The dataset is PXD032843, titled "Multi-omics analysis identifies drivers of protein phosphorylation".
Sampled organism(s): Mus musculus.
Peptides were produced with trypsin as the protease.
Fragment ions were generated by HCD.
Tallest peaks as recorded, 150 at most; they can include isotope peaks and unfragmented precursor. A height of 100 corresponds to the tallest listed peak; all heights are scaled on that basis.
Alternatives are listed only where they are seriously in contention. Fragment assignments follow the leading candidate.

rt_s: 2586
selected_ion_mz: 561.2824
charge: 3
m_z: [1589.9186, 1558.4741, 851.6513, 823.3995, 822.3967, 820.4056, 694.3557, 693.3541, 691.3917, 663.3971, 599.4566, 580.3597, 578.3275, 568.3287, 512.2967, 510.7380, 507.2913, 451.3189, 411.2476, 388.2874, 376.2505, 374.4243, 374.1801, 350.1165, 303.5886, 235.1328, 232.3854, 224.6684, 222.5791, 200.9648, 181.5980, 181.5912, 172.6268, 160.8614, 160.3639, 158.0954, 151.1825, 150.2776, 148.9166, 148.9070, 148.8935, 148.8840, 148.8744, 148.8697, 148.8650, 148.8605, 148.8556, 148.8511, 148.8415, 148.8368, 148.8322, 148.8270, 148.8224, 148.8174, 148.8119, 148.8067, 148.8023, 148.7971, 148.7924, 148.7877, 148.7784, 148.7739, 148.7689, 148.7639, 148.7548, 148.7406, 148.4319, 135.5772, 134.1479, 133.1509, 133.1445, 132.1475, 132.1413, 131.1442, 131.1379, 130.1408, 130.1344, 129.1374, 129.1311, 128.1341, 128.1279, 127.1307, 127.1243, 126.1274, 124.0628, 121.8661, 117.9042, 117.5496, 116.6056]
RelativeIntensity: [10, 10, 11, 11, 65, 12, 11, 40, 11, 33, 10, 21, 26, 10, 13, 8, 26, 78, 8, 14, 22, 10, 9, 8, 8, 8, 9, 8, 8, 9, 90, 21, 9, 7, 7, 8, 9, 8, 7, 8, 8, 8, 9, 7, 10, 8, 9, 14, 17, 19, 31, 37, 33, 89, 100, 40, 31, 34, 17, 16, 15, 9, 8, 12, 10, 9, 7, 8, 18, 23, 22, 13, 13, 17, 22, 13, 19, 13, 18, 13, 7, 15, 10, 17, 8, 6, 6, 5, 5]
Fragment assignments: 451.32 = y1 +K[+304.2071]; 580.36 = y2 +E; 376.25 = b1 +[+304.2071]-A; 507.29 = b2 +M; 578.33 = b3 +A; 693.35 = b4 +D; 822.40 = b5 +E; 663.40 = y3-H3PO4; 126.13 = tag reporter; 127.12 = tag reporter; 127.13 = tag reporter; 128.13 = tag reporter; 128.13 = tag reporter; 129.13 = tag reporter; 129.14 = tag reporter; 130.13 = tag reporter; 130.14 = tag reporter; 131.14 = tag reporter; 131.14 = tag reporter; 132.14 = tag reporter; 132.15 = tag reporter; 133.14 = tag reporter; 133.15 = tag reporter; 134.15 = tag reporter; 694.36 = b4 13C; 823.40 = b5 13C
Candidate: [+304.2071]-AMADEVT[+79.9663]EK[+304.2071] - 99%
Mods: a TMTpro tag on the N-terminus, phosphorylation on T7 and a TMTpro tag on K9
Calculated mass: 1680.8291 Da
Error: -2.2 ppm
Bonds covered: 7 of 8
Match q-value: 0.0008
Protein's organism: Mus musculus
Neutral mass: 1680.825 Da
Residues whose order the peaks leave open: V6-T7